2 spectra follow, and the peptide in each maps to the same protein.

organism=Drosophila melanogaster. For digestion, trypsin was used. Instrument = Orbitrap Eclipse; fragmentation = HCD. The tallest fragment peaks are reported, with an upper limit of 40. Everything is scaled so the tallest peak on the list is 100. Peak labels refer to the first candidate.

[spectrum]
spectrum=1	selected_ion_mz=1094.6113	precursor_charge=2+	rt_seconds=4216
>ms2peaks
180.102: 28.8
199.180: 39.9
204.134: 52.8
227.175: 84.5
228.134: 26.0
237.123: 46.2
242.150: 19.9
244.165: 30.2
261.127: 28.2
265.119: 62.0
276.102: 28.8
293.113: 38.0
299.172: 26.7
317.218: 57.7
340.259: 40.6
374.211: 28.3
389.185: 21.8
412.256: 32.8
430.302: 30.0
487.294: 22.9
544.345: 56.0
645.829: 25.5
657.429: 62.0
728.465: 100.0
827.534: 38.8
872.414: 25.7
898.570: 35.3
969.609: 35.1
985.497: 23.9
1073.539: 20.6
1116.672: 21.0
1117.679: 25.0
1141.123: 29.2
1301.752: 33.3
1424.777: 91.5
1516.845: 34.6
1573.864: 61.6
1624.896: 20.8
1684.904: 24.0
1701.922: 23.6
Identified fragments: 204.13 y2, 317.22 y3, 430.30 y4, 544.35 y5, 657.43 y6, 728.47 y7, 827.53 y8, 898.57 y9, 969.61 y10, 1116.67 y11, 1301.75 y13, 1516.85 y16, 1573.86 y17, 1701.92 y18, 227.18 b2, 340.26 b3, 487.29 b4, 1684.90 y18-NH3, 199.18 a2, 228.13 int. LN, 242.15 int. AAV, 261.13 int. LM[+15.9949], 276.10 int. M[+15.9949]Q, 299.17 int. ALN, 374.21 int. LLM[+15.9949], 389.19 int. LM[+15.9949]Q, 412.26 int. ALNL, 1117.68 y11+i
Assignment: ILLM[+15.9949]QGGGTGQFAAVALNLIGK [confident, 99%]

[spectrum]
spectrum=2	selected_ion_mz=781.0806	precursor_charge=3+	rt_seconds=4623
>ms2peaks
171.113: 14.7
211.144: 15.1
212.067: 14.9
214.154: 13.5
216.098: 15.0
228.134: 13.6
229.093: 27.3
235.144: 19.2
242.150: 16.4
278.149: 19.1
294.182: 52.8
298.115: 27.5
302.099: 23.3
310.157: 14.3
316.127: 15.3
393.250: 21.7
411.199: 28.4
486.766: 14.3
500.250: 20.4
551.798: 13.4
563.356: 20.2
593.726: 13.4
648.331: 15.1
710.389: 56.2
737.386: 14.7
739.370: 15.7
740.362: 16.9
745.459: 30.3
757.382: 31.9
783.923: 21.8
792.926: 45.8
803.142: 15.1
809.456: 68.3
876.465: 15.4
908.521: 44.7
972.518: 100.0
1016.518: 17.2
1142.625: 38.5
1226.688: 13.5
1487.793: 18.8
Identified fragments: 294.18 y2, 393.25 y3, 563.36 y5, 710.39 y6, 809.46 y7, 972.52 y8, 486.77 y8²⁺, 1142.63 y10, 1487.79 y13, 792.93 y14²⁺, 229.09 b2, 316.13 b3, 757.38 b7, 745.46 y7-CH4SO, 908.52 y8-CH4SO, 783.92 y14-H2O²⁺, 212.07 b2-NH3, 298.12 b3-H2O, 411.20 b4-H2O, 739.37 b7-H2O, 740.36 b7-NH3, 171.11 int. GI, 216.10 int. NT, 228.13 int. LN, 500.25 int. PPTFG
Assignment: NNSLLNTPPTFGIYVM[+15.9949]GLVFK [confident, 99%]

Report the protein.
Phosphoserine aminotransferase (Psat, Q9VAN0).

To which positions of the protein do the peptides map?
ILLMQGGGTGQFAAVALNLIGK (67-88), NNSLLNTPPTFGIYVMGLVFK (230-250).

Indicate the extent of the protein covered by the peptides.
43 of 364 residues, which is 12%.